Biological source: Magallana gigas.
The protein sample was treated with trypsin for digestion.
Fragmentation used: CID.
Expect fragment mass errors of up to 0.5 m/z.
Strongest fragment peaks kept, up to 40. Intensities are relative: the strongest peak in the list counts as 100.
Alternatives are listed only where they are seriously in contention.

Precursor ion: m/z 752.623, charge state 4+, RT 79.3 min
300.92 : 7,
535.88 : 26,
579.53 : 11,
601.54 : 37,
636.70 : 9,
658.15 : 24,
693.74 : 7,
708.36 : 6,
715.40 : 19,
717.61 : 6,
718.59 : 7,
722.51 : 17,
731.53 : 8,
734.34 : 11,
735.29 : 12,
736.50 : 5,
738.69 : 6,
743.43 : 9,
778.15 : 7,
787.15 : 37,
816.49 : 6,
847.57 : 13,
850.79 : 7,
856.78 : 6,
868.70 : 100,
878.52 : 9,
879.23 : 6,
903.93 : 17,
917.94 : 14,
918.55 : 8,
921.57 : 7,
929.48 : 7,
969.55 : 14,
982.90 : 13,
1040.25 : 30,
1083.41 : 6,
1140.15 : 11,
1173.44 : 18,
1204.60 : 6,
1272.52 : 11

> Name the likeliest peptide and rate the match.
FVEPLETLDEVYEEIMDLLEDPRGR
ID confidence: near certain

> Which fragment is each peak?
868.70 -> y14++, 601.54 -> y10++, 787.15 -> y13++, 1040.25 -> y17++, 535.88 -> y9++, 658.15 -> y11++, 715.40 -> b6+, 1173.44 -> b10+, 903.93 -> b15++, 722.51 -> y12++, 917.94 -> y15++, 969.55 -> b16++, 847.57 -> b14++, 982.90 -> y16++, 1140.15 -> b19++, 1272.52 -> b11+, 579.53 -> y14+++, 636.70 -> b11++, 731.53 -> y18+++, 718.59 -> b12++, 929.48 -> b8+, 300.92 -> y5++, 693.74 -> y17+++, 816.49 -> b7+, 1083.41 -> b18++, 1204.60 -> b20++

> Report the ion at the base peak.
The m/z 868.70 peak is y14++, meaning the last 14 residues (YEEIMDLLEDPRGR), charge 2+.

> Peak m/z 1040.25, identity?
The peak at m/z 1040.25 is assigned to y17++, which represents the last 17 residues (DEVYEEIMDLLEDPRGR), charge 2+.